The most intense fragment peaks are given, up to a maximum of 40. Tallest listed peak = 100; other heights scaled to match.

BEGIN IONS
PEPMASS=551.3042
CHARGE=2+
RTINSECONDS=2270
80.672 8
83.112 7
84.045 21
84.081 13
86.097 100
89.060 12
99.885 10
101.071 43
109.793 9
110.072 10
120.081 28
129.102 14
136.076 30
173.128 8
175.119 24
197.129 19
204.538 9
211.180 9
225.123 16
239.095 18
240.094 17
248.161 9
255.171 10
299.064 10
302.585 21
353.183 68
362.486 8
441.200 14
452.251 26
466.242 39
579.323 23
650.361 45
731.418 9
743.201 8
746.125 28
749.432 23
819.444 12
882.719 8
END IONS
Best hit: (-17.03)-QIQVALGSFR
Assignment confidence: near certain
Elemental formula: C50H80N14O14
Calculated monoisotopic mass: 1100.5978 Da
Precursor mass error: -3.6 ppm
Intensity explained: 62%
Cleavages seen: 6 of 9
Protein match: Choline transporter-like protein (BN1205_051530, B9Q3S1)
Residues: 227-236
Species: Toxoplasma gondii
Measured neutral mass: 1100.594 Da
Assigned peaks: 84.045 a1+; 86.097 imm(L/I); 101.071 imm(Q); 120.081 imm(F); 175.119 y1+; 197.129 a2+; 225.123 b2+; 353.183 b3+; 452.251 b4+; 466.242 y4+; 579.323 y5+; 650.361 y6+; 731.418 y7-H2O+; 749.432 y7+

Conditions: Source species: Toxoplasma gondii RH. Tachyzoites lysed in NP-40 buffer; anti-HA immunoprecipitation with protein A/G magnetic beads; short SDS-PAGE, in-gel trypsin digestion; LC-MS/MS on Q Exactive HF with HCD fragmentation. Sample details: strain: RH TIR1; material: tachyzoites grown in human foreskin fibroblasts; genotype: VMP1 auxin-inducible degron, HA-tagged; treatment: no auxin (IAA); time: 48 h post-infection; extract: anti-HA immunoprecipitate. Proteins were cut into peptides with trypsin. Fragmentation was carried out by HCD, with Q Exactive HF as the instrument.